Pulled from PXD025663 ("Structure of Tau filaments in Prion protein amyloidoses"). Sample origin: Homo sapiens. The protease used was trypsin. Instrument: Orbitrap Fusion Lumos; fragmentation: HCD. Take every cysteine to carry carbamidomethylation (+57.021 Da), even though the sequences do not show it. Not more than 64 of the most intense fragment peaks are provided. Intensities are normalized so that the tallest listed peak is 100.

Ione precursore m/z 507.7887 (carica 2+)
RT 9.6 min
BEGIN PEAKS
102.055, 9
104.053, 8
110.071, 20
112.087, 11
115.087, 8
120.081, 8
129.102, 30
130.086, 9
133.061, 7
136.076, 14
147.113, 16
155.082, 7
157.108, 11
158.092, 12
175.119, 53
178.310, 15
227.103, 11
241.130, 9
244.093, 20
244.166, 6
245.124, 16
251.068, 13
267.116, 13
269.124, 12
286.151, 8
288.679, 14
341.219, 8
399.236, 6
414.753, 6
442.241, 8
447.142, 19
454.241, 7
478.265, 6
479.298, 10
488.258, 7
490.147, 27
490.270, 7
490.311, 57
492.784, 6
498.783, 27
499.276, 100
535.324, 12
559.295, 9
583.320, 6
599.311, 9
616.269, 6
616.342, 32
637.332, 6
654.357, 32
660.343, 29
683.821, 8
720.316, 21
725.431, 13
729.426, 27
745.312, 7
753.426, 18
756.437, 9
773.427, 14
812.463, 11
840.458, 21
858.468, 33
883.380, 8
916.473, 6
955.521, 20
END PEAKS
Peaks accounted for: 175.12: y1 | 616.34: y6 | 729.43: y7 | 858.47: y8 | 286.15: b2 | 399.24: b3 | 583.32: b5 | 654.36: b6 | 753.43: b7 | 840.46: b8 | 157.11: y1-H2O | 158.09: y1-NH3 | 245.12: y2-NH3 | 599.31: y6-NH3 | 269.12: b2-NH3 | 637.33: b6-NH3 | 725.43: a7 | 812.46: a8 | 498.78: prec-H2O^2+ | 499.28: prec-NH3^2+ | 102.06: E immonium | 112.09: R-NH3 immonium
Rank 1: RELPSAVSR (99%)
PTMs: none
Molecular formula: C42H75N15O14
Monoisotopic mass: 1013.5618 Da
Mass error: +1.0 ppm
Bond coverage: 7 of 8
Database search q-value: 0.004
Protein's organism: Homo sapiens
Specificity: one end was not made by the enzyme
Residues whose order the peaks leave open: P4-S5